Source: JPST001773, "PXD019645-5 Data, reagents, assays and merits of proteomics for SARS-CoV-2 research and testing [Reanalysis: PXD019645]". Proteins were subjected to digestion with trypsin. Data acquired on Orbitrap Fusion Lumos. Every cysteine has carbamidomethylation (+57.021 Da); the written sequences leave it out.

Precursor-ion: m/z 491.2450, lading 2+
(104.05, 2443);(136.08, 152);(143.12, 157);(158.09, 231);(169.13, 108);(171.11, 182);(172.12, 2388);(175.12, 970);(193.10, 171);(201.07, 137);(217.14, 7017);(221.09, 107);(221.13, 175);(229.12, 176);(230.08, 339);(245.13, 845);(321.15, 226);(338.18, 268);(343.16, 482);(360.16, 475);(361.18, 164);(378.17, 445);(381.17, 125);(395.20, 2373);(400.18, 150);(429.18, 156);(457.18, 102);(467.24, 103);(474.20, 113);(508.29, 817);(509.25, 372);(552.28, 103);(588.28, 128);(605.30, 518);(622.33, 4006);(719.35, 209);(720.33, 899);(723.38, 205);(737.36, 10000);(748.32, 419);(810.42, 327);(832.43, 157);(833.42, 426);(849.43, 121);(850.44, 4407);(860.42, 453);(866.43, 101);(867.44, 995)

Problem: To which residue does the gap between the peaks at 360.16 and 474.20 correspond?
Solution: Measured gap 114.04 versus residue mass 114.04: a match to asparagine (N).

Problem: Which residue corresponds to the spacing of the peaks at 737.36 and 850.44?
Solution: Gap 113.08: leucine or isoleucine (L/I), residue mass 113.08.

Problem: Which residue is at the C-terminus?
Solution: Residue: arginine (R).

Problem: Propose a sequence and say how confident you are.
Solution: MLDNLGYR
Estimated confidence: high, 99%

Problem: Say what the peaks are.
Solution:
- y1, 175.12
- y2, 338.18
- y3, 395.20
- y4, 508.29
- y5, 622.33
- y6, 737.36
- y7, 850.44
- b2, 245.13
- b3, 360.16
- b4, 474.20
- y1-NH3, 158.09
- y2-NH3, 321.15
- y3-NH3, 378.17
- y5-NH3, 605.30
- y6-H2O, 719.35
- y6-NH3, 720.33
- y7-H2O, 832.43
- y7-NH3, 833.42
- b4-NH3, 457.18
- a2, 217.14
- internal LG-CO, 143.12
- internal LG, 171.11
- internal GY-CO, 193.10
- internal GY, 221.09
- internal LD, 229.12
- internal DN, 230.08
- internal LDN, 343.16
- internal DNLG, 400.18
- imm. M, 104.05
- imm. Y, 136.08